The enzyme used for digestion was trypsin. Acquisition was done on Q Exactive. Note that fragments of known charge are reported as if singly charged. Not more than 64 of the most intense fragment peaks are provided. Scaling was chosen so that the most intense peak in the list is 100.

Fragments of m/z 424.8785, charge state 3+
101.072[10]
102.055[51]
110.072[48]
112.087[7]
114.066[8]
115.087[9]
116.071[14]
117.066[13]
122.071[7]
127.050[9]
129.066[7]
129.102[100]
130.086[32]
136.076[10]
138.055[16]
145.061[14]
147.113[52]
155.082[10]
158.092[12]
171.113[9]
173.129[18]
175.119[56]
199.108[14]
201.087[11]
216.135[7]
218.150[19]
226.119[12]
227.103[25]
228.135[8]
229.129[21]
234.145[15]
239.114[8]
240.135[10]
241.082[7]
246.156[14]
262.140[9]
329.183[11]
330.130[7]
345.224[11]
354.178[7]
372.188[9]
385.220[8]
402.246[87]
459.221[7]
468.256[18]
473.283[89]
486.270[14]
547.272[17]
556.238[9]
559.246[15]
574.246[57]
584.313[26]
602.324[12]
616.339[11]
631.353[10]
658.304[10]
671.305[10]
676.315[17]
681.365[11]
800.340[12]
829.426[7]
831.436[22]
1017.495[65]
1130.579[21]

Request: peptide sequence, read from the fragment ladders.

The uncharged mass of the precursor at m/z 424.8785 (3+) is 1271.614 Da.

y ladder, starting at 19.018 for water plus a proton, read from the C-terminus:
y1 175.119: +156.101 = R
y2 246.156: +71.037 = A
y3 345.224: +99.068 = V
y4 402.246: +57.022 = G
y5 473.283: +71.037 = A
y6 602.324: +129.041 = E
Last y ion to MH+: 670.30 = a stretch that the mass alone does not identify

b series | from N-terminus | start H+ (1.007):
b(n) 372.188: +371.181 = a stretch that the mass alone does not identify
b(n) 459.221: +87.033 = S
b(n) 574.246: +115.025 = D
b(n) 671.305: +97.059 = P
b(n) 800.340: +129.035 = E

Partial sequence: (371.181 Da)SDPEAGVAR.

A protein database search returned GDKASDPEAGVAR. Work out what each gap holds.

Gap 371.181 -> GDKA (371.180)
Whole peptide: calculated 1271.611 Da, measured 1271.614.

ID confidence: firm
Labelled peaks: 175.119 [y1], 246.156 [y2], 345.224 [y3], 402.246 [y4], 473.283 [y5], 602.324 [y6], 372.188 [b4], 459.221 [b5], 574.246 [b6], 671.305 [b7], 800.340 [b8], 158.092 [y1-NH3], 229.129 [y2-NH3], 385.220 [y4-NH3], 584.313 [y6-H2O], 681.365 [y7-H2O], 354.178 [b4-H2O], 556.238 [b6-H2O], 145.061 [a2], 228.135 [int. AGV], 102.055 [imm E], 112.087 [imm R-NH3]